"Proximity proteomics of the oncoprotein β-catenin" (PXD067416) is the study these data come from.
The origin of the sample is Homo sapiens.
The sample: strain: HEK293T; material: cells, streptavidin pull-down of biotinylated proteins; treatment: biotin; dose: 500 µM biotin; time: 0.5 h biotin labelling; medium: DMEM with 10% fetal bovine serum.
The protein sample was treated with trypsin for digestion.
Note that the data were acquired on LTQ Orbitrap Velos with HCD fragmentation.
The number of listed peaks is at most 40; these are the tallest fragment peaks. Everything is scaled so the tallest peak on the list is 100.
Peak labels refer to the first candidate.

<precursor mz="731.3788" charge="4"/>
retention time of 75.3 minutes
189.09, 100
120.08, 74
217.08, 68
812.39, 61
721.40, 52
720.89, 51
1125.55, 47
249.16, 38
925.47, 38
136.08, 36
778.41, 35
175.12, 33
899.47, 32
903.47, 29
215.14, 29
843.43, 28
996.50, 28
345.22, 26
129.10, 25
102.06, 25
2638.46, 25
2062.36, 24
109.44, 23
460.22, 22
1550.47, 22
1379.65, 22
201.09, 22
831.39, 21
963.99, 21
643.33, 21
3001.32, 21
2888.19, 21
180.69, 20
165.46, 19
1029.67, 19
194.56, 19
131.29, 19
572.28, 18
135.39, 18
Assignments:
175.12  y1
345.22  y3
831.39  y7
720.89  y12(2+)
778.41  y13(2+)
899.47  y15(2+)
963.99  y16(2+)
217.08  b2
812.39  b7
925.47  b8
996.50  b9
1125.55  b10
189.09  a2
201.09  internal AE
102.06  immonium E
721.40  y12(2+) 13C
Proposed sequence: SEEVRPNIAEIEDIRVLQENNEGLR (0.90)
PTMs: none; Elemental formula: C122H204N38O45; Share of listed intensity explained: 53%; Cleavages seen: 10 of 24; Source protein: Kinesin-like protein KIF20B (KIF20B, Q96Q89); Location: 864-888; Residues the ladder does not order: S1-E2, E3-N7, I11-E12, I14-Q18, E19-E22, G23-L24